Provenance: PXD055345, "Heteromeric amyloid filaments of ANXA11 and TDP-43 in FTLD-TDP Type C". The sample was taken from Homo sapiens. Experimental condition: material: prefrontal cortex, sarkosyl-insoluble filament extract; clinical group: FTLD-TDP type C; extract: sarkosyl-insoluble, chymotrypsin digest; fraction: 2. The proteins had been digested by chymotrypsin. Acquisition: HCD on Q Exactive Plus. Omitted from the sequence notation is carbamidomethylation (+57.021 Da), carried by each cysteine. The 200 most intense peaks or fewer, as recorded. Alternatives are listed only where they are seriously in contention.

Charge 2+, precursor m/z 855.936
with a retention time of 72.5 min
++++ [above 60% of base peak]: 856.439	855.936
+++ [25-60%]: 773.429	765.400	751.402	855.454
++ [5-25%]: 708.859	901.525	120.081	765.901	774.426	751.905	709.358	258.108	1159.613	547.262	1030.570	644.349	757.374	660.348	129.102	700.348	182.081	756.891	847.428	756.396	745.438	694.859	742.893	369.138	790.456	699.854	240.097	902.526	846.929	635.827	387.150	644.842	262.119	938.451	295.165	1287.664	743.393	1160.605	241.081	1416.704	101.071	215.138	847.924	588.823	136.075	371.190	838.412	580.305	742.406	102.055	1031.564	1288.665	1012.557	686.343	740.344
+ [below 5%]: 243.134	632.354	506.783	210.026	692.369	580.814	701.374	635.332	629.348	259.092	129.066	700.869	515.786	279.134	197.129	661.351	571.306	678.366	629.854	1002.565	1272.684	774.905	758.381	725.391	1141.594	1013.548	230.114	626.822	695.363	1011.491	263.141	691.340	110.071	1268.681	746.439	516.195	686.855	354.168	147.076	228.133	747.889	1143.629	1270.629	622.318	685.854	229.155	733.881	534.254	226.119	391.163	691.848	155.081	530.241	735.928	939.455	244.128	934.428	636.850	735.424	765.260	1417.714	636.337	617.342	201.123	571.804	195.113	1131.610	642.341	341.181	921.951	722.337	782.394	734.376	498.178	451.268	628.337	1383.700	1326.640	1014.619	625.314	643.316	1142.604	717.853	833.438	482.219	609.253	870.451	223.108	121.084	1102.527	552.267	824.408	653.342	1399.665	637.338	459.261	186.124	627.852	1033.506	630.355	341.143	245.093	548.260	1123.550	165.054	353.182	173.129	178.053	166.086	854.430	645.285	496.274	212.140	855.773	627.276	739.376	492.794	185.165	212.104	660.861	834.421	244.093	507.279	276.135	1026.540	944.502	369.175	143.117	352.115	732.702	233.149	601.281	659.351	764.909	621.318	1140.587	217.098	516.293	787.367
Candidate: FNERILKEEQELY
Confidence: 0.99
Elemental formula: C77H119N19O25
Calculated mass: 1709.8625 Da
Matched intensity: 66%
Bond coverage: 12 of 12
Observed mass: 1709.857 Da
Matched peaks:
- p^2 isotope, 856.439
- p^2, 855.936
- b6, 773.429
- b12^2, 765.400
- b11^2, 708.859
- b7, 901.525
- F immonium, 120.081
- b12^2 isotope, 765.901
- b6 isotope, 774.426
- b11^2 isotope, 709.358
- internal-EQ, 258.108
- b9, 1159.613
- b4, 547.262
- b8, 1030.570
- b5, 660.348
- b11-NH3^2, 700.348
- y1, 182.081
- b12-NH3^2, 756.891
- p-NH3^2, 847.428
- b6-NH3, 756.396
- a6, 745.438
- internal-EEQ-H2O, 369.138
- b11-H2O^2, 699.854
- internal-EQ-H2O, 240.097
- b7 isotope, 902.526
- p-H2O^2, 846.929
- b10-NH3^2, 635.827
- internal-EEQ, 387.150
- b2, 262.119
- y7, 938.451
- y2, 295.165
- b10, 1287.664
- internal-EE-H2O, 241.081
- b11, 1416.704
- Q immonium, 101.071
- internal-EL-CO, 215.138
- p-NH3^2 isotope, 847.924
- Y immonium, 136.075
- internal-QEL, 371.190
- b9^2, 580.305
- E immonium, 102.055
- b8 isotope, 1031.564
- b10 isotope, 1288.665
- b8-H2O, 1012.557
- internal-EL, 243.134
- a5, 632.354
- b8-H2O^2, 506.783
- b10-H2O^2, 635.332
- internal-EE, 259.092
- b8^2, 515.786
- b5 isotope, 661.351
- b9-H2O^2, 571.306
- y11^2, 725.391
- b9-H2O, 1141.594
- b8-NH3, 1013.548
- internal-EQ-CO, 230.114
- a6 isotope, 746.439
- internal-EEQE, 516.195
- b10-NH3, 1270.629
- y4-H2O, 534.254
- b3, 391.163
- b4-NH3, 530.241
- y7 isotope, 939.455
- b11 isotope, 1417.714
- b9-H2O^2 isotope, 571.804
- a9, 1131.610
- b5-H2O, 642.341
- y12^2, 782.394
- b7^2, 451.268
- b5-NH3, 643.316
- b9-H2O isotope, 1142.604
- F immonium isotope, 121.084
- y4, 552.267
- y8-H2O, 1033.506
- b2-NH3, 245.093
- b4 isotope, 548.260
- internal-QEL-H2O, 353.182
- y10^2, 660.861
- internal-NE, 244.093
- b8^2 isotope, 516.293